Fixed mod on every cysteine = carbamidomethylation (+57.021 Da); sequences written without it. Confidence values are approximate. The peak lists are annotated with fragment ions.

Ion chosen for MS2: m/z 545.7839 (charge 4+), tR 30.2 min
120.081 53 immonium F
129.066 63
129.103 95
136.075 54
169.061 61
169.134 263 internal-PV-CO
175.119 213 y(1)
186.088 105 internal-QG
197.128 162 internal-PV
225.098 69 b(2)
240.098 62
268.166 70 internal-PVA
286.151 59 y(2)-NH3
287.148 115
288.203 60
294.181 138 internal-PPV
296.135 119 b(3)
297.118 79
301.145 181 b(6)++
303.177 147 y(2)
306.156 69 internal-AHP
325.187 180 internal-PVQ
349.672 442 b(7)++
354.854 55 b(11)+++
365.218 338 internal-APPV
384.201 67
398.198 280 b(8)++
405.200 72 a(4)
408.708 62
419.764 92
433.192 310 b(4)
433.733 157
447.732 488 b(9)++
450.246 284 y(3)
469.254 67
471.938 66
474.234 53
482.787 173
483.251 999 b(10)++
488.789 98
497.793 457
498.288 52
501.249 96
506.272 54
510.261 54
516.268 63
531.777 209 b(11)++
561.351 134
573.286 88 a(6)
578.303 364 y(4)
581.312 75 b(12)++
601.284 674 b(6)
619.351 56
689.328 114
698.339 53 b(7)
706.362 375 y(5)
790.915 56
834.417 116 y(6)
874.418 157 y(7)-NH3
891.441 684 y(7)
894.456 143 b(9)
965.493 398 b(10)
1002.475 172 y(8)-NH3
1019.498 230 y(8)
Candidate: SHAHPAPPVAPVQGQQQFQR [very strong]
Modifications: none
Matched intensity: 78%
Source protein: Paired amphipathic helix protein Sin3a (SIN3A, Q96ST3)
Taxon: Homo sapiens
Observed mass: 2179.106 Da
Stretches of unproven order: S1-H2, P5-A6

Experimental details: The biological source of the sample is Homo sapiens. MS2 fragmentation method: HCD.